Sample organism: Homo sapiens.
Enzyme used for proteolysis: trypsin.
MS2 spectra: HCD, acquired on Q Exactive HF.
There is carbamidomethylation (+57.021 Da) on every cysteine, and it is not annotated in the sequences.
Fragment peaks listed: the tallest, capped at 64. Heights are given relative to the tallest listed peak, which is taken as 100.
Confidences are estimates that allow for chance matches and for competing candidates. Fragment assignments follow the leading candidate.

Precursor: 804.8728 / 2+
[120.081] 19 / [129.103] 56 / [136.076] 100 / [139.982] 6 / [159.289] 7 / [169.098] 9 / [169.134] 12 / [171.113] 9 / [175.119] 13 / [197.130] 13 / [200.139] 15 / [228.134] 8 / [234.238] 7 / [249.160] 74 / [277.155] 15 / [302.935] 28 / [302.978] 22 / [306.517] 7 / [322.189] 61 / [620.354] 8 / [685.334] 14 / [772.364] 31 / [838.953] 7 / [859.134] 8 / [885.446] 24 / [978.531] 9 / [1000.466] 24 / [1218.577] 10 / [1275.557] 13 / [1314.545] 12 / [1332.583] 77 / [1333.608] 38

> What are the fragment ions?
y(1) (175.119), y(2) (322.189), y(5) (685.334), y(6) (772.364), y(7) (885.446), y(8) (1000.466), y(11) (1275.557), y(12) (1332.583), b(2) (277.155), a(2) (249.160), int LG (171.113), int LGG (228.134), Imm-F (120.081), Imm-Y (136.076)

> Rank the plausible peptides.
YLGGSMDLSTFDFR, firm

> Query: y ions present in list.
y1, y2, y5, y6, y7, y8, y11 and y12.

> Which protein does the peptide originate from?
Methyl-CpG-binding domain protein 3 (MBD3, O95983), residues 52 to 65.